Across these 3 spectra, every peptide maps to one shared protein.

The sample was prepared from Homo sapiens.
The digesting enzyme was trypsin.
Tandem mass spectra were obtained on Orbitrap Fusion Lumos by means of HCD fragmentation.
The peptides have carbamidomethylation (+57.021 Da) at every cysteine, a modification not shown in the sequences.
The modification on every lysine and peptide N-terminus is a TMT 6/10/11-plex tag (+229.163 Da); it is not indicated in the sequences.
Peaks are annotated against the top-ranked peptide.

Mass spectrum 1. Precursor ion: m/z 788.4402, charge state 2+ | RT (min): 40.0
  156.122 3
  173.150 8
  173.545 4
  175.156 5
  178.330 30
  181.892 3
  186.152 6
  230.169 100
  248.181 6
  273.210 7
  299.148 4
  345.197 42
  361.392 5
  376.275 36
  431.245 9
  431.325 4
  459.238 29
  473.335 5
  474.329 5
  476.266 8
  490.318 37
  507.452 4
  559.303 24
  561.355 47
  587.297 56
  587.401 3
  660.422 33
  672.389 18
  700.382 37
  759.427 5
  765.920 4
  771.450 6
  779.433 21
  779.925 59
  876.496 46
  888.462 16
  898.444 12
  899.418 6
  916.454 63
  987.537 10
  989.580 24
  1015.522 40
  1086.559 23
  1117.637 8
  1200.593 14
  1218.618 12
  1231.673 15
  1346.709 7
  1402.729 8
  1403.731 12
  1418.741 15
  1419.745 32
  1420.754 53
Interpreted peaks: 376.275 is y1 +K; 490.318 is y2 +N; 561.355 is y3 +A; 660.422 is y4 +V; 876.496 is y6 +SE; 989.580 is y7 +L; 1117.637 is y8 +Q; 1231.673 is y9 +N; 345.197 is b1 +D; 459.238 is b2 +N; 587.297 is b3 +Q; 700.382 is b4 +L; 916.454 is b6 +SE; 1015.522 is b7 +V; 1086.559 is b8 +A; 1200.593 is b9 +N; 771.450 is y5-H2O; 898.444 is b6-H2O; 431.245 is a2; 559.303 is a3; 672.389 is a4; 888.462 is a6; 779.433 is prec-H2O++; 779.925 is prec-NH3++; 230.169 is tag ion
Best hit: DNQLSEVANK
Match confidence: 0.99
Other possibilities: none in contention

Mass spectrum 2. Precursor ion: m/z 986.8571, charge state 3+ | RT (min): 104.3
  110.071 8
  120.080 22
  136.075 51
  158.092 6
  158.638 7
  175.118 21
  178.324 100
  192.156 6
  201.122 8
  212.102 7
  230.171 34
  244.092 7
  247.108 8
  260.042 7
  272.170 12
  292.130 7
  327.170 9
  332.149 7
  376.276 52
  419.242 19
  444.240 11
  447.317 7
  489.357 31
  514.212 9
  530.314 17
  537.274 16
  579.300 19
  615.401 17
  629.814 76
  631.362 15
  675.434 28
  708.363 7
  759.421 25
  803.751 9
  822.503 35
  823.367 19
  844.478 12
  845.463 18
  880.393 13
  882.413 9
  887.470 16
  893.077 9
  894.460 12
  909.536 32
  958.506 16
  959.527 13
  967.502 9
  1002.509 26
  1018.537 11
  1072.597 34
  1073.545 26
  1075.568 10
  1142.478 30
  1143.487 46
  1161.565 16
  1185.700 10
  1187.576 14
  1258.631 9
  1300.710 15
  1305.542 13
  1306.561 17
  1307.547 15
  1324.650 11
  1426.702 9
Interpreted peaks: 376.276 is y1 +K; 489.357 is y2 +L; 675.434 is y3 +W; 822.503 is y4 +F; 909.536 is y5 +S; 1072.597 is y6 +Y; 1185.700 is y7 +I; 1300.710 is y8 +D; 530.314 is b4; 631.362 is b5 +T; 759.421 is b6 +Q; 887.470 is b7 +Q; 1002.509 is b8 +D; 1073.545 is b9 +A; 1187.576 is b10 +N; 1258.631 is b11 +A; 120.080 is Imm-F; 136.075 is Imm-Y; 230.171 is tag ion
Best hit: ATGATQQDANASSLLDIYSFWLK
Match confidence: 0.99
Other possibilities: none in contention

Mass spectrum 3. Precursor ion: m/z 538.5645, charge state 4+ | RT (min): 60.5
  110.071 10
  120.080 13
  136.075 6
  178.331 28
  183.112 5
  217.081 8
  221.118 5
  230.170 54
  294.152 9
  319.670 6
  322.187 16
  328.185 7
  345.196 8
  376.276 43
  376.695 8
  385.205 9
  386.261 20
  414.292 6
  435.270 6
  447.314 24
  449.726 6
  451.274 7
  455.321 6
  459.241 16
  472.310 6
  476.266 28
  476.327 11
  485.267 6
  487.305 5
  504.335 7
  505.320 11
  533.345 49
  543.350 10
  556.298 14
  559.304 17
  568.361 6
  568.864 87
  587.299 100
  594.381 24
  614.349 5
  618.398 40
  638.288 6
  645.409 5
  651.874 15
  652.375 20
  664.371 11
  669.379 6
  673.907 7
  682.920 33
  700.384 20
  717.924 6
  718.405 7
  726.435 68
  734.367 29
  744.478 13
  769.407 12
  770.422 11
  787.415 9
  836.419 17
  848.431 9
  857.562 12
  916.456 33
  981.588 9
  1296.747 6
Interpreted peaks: 376.276 is y1 +K; 447.314 is y2 +A; 594.381 is y3 +F; 476.327 is y4++ +K; 533.345 is y5++ +N; 568.864 is y6++ +A; 618.398 is y7++ +V; 682.920 is y8++ +E; 726.435 is y9++ +S; 345.196 is b1 +D; 459.241 is b2 +N; 587.299 is b3 +Q; 700.384 is b4 +L; 787.415 is b5 +S; 916.456 is b6 +E; 717.924 is y9-NH3++; 769.407 is b5-H2O; 559.304 is a3; 217.081 is internal-SE; 472.310 is internal-NK; 543.350 is internal-ANK; 120.080 is Imm-F; 230.170 is tag ion
Best hit: DNQLSEVANKFAK
Match confidence: 0.99
Other possibilities: none in contention

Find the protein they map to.
Nucleolar and coiled-body phosphoprotein 1 (NOLC1, Q14978).

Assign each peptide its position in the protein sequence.
DNQLSEVANK (24-33), DNQLSEVANKFAK (24-36), ATGATQQDANASSLLDIYSFWLK (37-59).

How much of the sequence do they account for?
36 of 699 residues, which is 5%.